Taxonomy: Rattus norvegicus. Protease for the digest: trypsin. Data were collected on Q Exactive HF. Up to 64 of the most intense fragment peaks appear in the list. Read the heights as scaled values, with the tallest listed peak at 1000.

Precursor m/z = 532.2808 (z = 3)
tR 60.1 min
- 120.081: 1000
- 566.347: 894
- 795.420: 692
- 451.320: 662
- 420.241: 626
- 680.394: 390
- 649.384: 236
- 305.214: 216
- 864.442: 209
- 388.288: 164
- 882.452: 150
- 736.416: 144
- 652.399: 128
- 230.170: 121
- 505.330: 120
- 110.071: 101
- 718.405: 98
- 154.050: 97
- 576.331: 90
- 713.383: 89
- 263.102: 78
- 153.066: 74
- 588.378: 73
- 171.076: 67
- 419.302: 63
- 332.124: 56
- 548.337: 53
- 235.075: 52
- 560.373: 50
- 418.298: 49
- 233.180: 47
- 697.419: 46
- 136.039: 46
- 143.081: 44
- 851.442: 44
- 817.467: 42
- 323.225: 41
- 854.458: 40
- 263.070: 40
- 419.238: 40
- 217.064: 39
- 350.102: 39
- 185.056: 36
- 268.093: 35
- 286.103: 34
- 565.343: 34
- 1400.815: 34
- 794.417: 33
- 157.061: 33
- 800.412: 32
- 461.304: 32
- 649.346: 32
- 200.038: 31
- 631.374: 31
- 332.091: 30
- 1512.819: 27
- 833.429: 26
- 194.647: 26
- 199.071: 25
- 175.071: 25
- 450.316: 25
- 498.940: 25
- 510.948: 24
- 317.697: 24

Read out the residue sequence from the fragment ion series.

The uncharged mass of the precursor at m/z 532.2808 (3+) is 1593.821 Da.

Start at 19.018 (water plus a proton) and follow the y series from the C-terminus:
y1 451.320: +432.302 = K(+304.21)
y2 566.347: +115.027 = D
y3 713.383: +147.036 = M(+15.99)
y4 800.412: +87.029 = S
From the final y ion to the whole peptide (MH+): 794.42 = a stretch that the mass alone does not identify

The b ions, taken from the N-terminus, build up from a proton (1.007):
b1 420.241: +419.234 = D with the terminal +304.21
b3 680.394: +260.153 = a gap that fits F + L/I (order open)
b4 795.420: +115.026 = D
b5 882.452: +87.032 = S
MH+ less water exceeds the last b ion by 694.37, corresponding to a stretch that the mass alone does not identify

So far the sequence reads (tmtpro)-D[gap 260.153]DSM(ox)DK(tmtpro), with masses in place of the unread parts.

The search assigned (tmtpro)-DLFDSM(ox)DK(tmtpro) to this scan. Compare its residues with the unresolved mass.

- LF: calculated 260.152, observed 260.153
Its calculated mass is 1593.821 Da, and the precursor gives 1593.821.

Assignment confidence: secure, 99%
Fragment annotation: imm F 120.081 | y2 566.347 | b4 795.420 | y1 451.320 | b1 420.241 | b3 680.394 | y3-CH4SO 649.384 | whole tag 305.214 | b5-H2O 864.442 | b5 882.452 | y4-CH4SO 736.416 | a3 652.399 | a2 505.330 | y3 713.383 | internal FD 263.102 | y2-H2O 548.337 | internal SM(ox) 235.075 | y5-CH4SO 851.442 | a5 854.458 | internal M(ox)D 263.070 | internal SM(ox)-H2O 217.064 | internal DSM(ox) 350.102 | y4 800.412 | internal DSM(ox)-H2O 332.091 | p-CH4SO 3+ 510.948